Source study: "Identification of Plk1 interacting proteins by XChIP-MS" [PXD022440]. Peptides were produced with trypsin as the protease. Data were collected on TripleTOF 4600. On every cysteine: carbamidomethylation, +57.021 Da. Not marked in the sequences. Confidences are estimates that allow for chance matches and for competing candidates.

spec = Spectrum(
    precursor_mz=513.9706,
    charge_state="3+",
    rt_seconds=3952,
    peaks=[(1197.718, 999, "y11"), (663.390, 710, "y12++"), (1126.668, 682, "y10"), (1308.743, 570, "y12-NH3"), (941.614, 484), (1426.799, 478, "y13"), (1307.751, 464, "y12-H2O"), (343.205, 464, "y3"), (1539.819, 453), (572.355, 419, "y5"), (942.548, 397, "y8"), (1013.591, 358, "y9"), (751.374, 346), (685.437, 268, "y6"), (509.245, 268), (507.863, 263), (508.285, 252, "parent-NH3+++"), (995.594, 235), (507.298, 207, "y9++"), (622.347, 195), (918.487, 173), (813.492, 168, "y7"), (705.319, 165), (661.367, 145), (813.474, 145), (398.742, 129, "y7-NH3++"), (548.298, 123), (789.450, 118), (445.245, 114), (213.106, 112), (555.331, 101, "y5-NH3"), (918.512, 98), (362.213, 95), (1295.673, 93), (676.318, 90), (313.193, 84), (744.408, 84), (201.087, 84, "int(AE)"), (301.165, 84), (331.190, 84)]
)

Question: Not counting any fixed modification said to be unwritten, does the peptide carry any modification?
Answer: Nope.

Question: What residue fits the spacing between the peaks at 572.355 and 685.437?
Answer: A gap of 113.082 fits leucine or isoleucine (L/I), residue mass 113.084.

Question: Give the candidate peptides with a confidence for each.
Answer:
1. LTQALAEQLTKPAR (99%)

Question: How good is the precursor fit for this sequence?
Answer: The expected m/z is 513.9666, making the error +7.7 ppm.

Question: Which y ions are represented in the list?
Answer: y3, y5, y6, y7, y8, y9, y10, y11, y12 and y13.

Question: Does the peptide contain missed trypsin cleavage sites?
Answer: No missed cleavages.